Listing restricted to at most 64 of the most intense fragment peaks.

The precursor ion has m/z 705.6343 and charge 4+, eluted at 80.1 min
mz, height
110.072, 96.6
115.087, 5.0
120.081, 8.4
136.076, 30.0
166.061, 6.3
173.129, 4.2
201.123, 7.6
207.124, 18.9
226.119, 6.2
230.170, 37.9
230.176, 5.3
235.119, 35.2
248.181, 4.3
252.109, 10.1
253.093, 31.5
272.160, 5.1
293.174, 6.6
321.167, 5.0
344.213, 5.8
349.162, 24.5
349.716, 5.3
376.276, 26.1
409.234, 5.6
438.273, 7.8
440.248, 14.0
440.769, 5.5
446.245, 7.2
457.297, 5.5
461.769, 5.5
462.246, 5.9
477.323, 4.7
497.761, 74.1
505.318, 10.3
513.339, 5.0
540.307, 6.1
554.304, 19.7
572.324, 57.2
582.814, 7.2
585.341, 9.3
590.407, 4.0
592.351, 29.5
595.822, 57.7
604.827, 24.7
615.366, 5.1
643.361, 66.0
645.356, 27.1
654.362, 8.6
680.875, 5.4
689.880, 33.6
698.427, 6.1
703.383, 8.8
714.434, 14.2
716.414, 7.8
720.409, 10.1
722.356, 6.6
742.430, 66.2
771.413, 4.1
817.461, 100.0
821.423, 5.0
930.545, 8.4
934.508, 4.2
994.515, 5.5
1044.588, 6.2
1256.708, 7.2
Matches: {"[+229.1629]-NLDAVHDITVAYPHNIPQSEK[+229.1629]": "confident"}
Mods: a TMT 6/10/11-plex tag on the N-terminus and a TMT 6/10/11-plex tag on K21
Elemental formula: C120[13C]8H201N31[15N]2O38
Monoisotopic mass: 2818.5019 Da
Precursor mass error: +2.2 ppm
Share of listed intensity explained: 88%
Cleavages seen: 19 of 20
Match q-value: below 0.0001
Source protein: Lysocardiolipin acyltransferase 1 (LCLAT1, Q6UWP7)
Order taken from the database: P13-H14
Fragment matches:
110.07 → imm(H)
136.08 → imm(Y)
173.13 → int TV-CO
201.12 → int TV
207.12 → int PH-CO
226.12 → int PQ
230.17 → intact tag
235.12 → int PH
252.11 → int HN
253.09 → int HD
272.16 → int TVA
344.21 → b1
349.16 → int PHN
376.28 → y1
409.23 → y5^2
440.25 → b6^2
457.30 → b2
462.25 → int PHNI
497.76 → b7^2
505.32 → y2
554.30 → b8^2
572.32 → b3
582.81 → y8-NH3^2
592.35 → y3
595.82 → b9-H2O^2
604.83 → b9^2
615.37 → a4
643.36 → b4
645.36 → b10-H2O^2
654.36 → b10^2
680.88 → b11-H2O^2
689.88 → b11^2
703.38 → y4-NH3
714.43 → a5
720.41 → y4
742.43 → b5
771.41 → b12^2
817.46 → y5
930.55 → y6
994.52 → b7
1044.59 → y7

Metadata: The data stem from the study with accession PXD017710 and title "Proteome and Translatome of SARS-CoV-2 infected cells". This sample is of Homo sapiens origin. Sample conditions: run type: fraction series; material: cells; fraction: 4. The digesting enzyme was trypsin. The instrument in this experiment was Q Exactive HF; ions were fragmented by HCD.